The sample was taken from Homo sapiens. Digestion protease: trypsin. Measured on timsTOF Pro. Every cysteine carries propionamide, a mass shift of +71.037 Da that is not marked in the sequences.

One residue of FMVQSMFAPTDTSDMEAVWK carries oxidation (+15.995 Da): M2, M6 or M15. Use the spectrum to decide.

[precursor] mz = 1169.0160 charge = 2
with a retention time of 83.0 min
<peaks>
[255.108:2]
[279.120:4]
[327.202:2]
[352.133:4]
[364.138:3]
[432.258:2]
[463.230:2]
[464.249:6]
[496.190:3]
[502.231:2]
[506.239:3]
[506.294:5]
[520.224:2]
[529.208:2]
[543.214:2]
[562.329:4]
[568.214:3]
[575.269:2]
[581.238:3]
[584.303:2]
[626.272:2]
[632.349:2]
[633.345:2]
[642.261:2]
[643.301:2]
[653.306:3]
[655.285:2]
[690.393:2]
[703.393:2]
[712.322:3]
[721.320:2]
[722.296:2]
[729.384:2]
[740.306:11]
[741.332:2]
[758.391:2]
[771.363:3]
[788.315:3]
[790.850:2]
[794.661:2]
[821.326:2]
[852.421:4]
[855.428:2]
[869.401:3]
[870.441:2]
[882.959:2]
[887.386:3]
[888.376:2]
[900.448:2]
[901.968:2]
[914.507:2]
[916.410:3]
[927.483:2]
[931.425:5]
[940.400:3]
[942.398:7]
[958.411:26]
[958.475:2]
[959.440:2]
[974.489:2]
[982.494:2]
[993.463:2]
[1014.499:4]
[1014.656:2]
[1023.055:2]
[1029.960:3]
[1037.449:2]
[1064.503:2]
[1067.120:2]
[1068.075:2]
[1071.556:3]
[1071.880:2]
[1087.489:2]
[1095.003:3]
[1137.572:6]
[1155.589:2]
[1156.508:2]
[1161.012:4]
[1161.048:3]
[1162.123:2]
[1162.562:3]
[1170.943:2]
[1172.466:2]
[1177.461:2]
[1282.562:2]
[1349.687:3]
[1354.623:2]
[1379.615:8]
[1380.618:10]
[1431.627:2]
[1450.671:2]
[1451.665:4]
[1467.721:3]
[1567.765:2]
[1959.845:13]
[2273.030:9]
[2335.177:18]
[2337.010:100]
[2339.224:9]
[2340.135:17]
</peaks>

The observation of b(2) at 279.120, b(4) at 506.239 and y(17) at 1959.845 is consistent with M6 and inconsistent with M2. A modification at M6 accounts for b(6) at 740.306, b(8) at 958.411 and y(12) at 1379.615, whereas one at M15 does not. The site is M6: FMVQSM(ox)FAPTDTSDMEAVWK.

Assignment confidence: 99%
Peaks accounted for: p (2337.010), b(8) (958.411), y(17) (1959.845), b(6) (740.306), y(12) M+1 (1380.618), y(12) (1379.615), b(2) (279.120), b(4) (506.239), y(18)(2+) (1029.960), b(7) (887.386), y(16)(2+) (916.410), b(8)-H2O (940.400), b(9)-H2O (1037.449), y(3) (432.258), y(11) (1282.562), b(6)-H2O (722.296), b(5)-H2O (575.269), y(14)-NH3(2+) (790.850), b(10) (1156.508), y(5) (632.349), y(13) (1450.671)